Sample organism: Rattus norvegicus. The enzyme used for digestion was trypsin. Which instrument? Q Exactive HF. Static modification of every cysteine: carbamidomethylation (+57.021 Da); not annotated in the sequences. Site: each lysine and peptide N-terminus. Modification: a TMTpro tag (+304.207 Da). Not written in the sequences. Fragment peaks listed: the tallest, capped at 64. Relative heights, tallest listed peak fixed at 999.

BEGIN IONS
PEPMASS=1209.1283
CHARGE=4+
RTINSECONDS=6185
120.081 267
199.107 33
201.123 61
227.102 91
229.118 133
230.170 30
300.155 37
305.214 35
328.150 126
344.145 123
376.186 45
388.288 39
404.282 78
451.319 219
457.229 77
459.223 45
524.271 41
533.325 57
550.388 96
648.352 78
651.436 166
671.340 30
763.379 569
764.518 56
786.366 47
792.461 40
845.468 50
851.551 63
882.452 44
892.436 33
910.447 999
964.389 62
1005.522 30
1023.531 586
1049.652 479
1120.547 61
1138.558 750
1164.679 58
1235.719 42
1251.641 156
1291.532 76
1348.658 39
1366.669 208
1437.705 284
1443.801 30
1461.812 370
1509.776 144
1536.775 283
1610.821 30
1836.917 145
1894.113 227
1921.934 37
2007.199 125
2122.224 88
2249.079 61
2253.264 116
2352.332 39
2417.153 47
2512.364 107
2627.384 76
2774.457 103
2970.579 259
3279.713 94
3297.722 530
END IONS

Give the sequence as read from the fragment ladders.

Converting the precursor at m/z 1209.1283 (4+) to neutral mass gives 4832.484 Da.

y series | from C-terminus | start H2O + H+ (19.018):
y1 451.319: +432.301 = K(+304.21)
y2 550.388: +99.069 = V
y3 651.436: +101.048 = T
y4 764.518: +113.082 = L/I
y5 851.551: +87.033 = S
y7 1049.652: +198.101 = a gap, perhaps P + T
y8 1164.679: +115.027 = D
y9 1235.719: +71.040 = A
y11 1461.812: +226.093 = a gap, perhaps E + P
y12 1894.113: +432.301 = K(+304.21)
y13 2007.199: +113.086 = L/I
y14 2122.224: +115.025 = D
y15 2253.264: +131.040 = M
y16 2352.332: +99.068 = V
y17 2512.364: +160.032 = C(+57.02)
y18 2627.384: +115.020 = D
y19 2774.457: +147.073 = F
y21 2970.579: +196.122 = a gap, perhaps P + V
y ion 3297.722: +327.143 = an unread stretch
Last y -> MH+ (whole peptide): 1535.77 = an unread stretch

Beginning at a proton (1.007), read the b ions from the N-terminus:
b1 404.282: +403.275 = V with the terminal +304.21
b2 533.325: +129.043 = E
b3 648.352: +115.027 = D
b4 763.379: +115.027 = D
b5 910.447: +147.068 = F
b6 1023.531: +113.084 = L/I
b7 1138.558: +115.027 = D
b8 1251.641: +113.083 = L/I
b9 1366.669: +115.028 = D
b10 1437.705: +71.036 = A
b11 1536.775: +99.070 = V

These singly charged ions give only part of the sequence: VEDDFLDLDAV[327.143 Da][196.122 Da]FDCVMDLK[226.093 Da]AD[198.101 Da]SLTVK. Leu and Ile weigh the same, so both are written L.

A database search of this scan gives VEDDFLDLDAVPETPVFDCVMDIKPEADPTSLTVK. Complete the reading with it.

327.143: PET, 327.143 by calculation
196.122: PV, 196.121 by calculation
226.093: PE, 226.095 by calculation
198.101: PT, 198.100 by calculation
Calculated mass 4832.485 Da; observed 4832.484 Da.

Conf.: secure
Peak annotations: y1+ +K 451.319, y2+ +V 550.388, y3+ +T 651.436, y4+ +L 764.518, y5+ +S 851.551, y7+ +PT 1049.652, y8+ +D 1164.679, y9+ +A 1235.719, y11+ +PE 1461.812, y12+ +K 1894.113, y13+ +I 2007.199, y14+ +D 2122.224, y15+ +M 2253.264, y16+ +V 2352.332, y17+ +C 2512.364, y18+ +D 2627.384, y19+ +F 2774.457, y21+ +PV 2970.579, y24+ +PET 3297.722, b1+ +V 404.282, b2+ +E 533.325, b3+ +D 648.352, b4+ +D 763.379, b5+ +F 910.447, b6+ +L 1023.531, b7+ +D 1138.558, b8+ +L 1251.641, b9+ +D 1366.669, b10+ +A 1437.705, b11+ +V 1536.775, y11-H2O+ 1443.801, y24-H2O+ 3279.713, b5-H2O+ 892.436, b6-H2O+ 1005.522, b7-H2O+ 1120.547, b9-H2O+ 1348.658, a5+ 882.452, internal-TP 199.107, internal-SL 201.123, internal-PE 227.102, internal-LD 229.118, internal-LDA 300.155, internal-PET 328.150, internal-DLD 344.145, internal-DFL 376.186, internal-LDLD 457.229, internal-PVFD 459.223, internal-PETPV 524.271, internal-PETPVF 671.340, internal-MDIK 792.461, imm. F 120.081, cleaved tag 305.214